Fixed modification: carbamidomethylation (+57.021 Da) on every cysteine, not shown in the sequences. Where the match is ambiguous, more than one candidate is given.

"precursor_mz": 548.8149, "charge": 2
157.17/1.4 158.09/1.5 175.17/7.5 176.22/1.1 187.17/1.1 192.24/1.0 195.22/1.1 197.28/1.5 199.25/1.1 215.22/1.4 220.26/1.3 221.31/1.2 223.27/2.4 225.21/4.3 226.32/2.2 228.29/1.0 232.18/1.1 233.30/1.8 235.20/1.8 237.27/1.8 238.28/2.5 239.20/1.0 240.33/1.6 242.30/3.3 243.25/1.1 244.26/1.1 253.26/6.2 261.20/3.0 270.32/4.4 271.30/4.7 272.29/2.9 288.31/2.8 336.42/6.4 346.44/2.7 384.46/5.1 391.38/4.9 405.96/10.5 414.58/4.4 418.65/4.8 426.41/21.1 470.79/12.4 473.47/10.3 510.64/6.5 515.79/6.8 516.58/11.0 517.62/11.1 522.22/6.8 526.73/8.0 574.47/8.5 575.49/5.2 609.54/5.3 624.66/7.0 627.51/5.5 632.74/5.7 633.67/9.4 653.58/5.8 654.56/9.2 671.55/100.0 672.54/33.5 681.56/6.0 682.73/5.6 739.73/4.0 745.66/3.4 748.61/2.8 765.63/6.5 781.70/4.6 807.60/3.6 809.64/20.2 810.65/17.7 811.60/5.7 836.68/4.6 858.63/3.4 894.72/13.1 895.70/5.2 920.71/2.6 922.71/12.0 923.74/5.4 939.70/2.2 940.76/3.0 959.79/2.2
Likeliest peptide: [Formyl]-QLRPTGQLR
Est. probability: 0.90
Monoisotopic mass: 1095.6149 Da | Explained intensity: 51% | Backbone bonds with an ion: 7 of 8 | Measured neutral mass: 1095.615 Da
Peak assignments: 671.55 y6; 672.54 y6 13C; 426.41 b3; 809.64 b7; 894.72 a8; 470.79 y8++; 922.71 b8; 473.47 y4; 654.56 y6-NH3; 574.47 y5; 624.66 b5; 253.26 b2-NH3; 681.56 b6; 271.30 y2-NH3; 242.30 a2; 940.76 y8; 288.31 y2

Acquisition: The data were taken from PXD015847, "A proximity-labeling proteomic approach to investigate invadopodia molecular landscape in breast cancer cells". This sample is of Homo sapiens origin. Recorded for this sample: strain: MDA-MB-231; material: cells; extract: avidin pulldown of biotinylated proteins. The digest was prepared with trypsin. Instrument | LTQ Orbitrap Velos. MS2 resolution: low (0.5 m/z tolerance).